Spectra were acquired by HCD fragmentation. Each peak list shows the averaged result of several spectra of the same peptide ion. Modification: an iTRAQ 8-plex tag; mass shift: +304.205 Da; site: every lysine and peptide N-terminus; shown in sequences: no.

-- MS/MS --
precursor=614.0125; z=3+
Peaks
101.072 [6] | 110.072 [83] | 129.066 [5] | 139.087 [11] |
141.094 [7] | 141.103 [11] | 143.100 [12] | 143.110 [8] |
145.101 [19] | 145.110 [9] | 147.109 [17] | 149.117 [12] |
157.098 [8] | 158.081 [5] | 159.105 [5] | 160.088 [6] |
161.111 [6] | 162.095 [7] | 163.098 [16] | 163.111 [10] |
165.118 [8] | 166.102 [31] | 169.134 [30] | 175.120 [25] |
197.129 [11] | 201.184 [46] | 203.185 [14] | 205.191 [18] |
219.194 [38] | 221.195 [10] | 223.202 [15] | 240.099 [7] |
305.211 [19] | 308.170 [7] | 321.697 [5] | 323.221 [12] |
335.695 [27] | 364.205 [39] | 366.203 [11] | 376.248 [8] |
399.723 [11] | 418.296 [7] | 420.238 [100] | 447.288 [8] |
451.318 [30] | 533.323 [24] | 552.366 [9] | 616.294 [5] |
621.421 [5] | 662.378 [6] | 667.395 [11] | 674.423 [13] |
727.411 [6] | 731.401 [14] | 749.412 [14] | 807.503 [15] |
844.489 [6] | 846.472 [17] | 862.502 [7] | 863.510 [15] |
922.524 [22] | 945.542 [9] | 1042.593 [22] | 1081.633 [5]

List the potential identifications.
DIHGAPVGDTLTLAR
Assignment confidence: firm, 99%

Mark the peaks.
[(175.12, "y1"), (674.42, "y6"), (846.47, "y8"), (945.54, "y9"), (1042.59, "y10"), (420.24, "b1"), (533.32, "b2"), (335.70, "b3 2+"), (727.41, "b4"), (364.21, "b4 2+"), (399.72, "b5 2+"), (308.17, "int. IHG"), (110.07, "immonium H"), (305.21, "cleaved tag")]